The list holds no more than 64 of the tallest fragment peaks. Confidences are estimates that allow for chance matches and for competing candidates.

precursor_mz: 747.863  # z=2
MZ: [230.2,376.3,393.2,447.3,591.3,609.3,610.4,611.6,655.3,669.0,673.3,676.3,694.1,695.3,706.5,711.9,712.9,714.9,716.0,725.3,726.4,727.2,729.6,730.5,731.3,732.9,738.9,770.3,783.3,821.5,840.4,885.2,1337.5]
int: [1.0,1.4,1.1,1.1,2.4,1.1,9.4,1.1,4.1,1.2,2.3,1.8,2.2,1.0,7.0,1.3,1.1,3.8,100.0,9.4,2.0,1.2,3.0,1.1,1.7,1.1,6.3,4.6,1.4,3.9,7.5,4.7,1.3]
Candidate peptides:
- [+229.1629]-YM[+15.9949]DN[+0.9840]DYAK[+229.1629] | near certain, 99%
Mods: a TMT 6/10/11-plex tag on the N-terminus, oxidation on M2, deamidation on N4 and a TMT 6/10/11-plex tag on K8
Elemental formula: C60[13C]8H101N11[15N]2O22S
Monoisotopic mass: 1493.7114 Da
Matched intensity: 27%
Bonds covered: 6 of 7
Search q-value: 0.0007
Species: Homo sapiens
Precursor neutral mass: 1493.711 Da
Assigned peaks: 610.4 y3, 725.3 y4, 840.4 y5, 738.9 prec-18(2+), 885.2 b5, 770.3 b4, 655.3 b3, 726.4 y4 isotope, 376.3 y1, 393.2 b1, 611.6 y3 isotope, 447.3 y2

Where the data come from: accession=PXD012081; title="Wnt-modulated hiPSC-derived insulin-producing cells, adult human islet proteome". Material from Homo sapiens was analysed. Experimental condition: run type: fraction series; material: hiPSC-derived pancreatic endocrine cells and adult pancreatic islets (mixed in TMT pool); extract: basic pH reversed-phase peptide fraction. Digest: trypsin. Acquisition details: instrument Orbitrap Fusion, fragmentation CID. Fragments were measured at unit resolution, so match them within 0.5 m/z.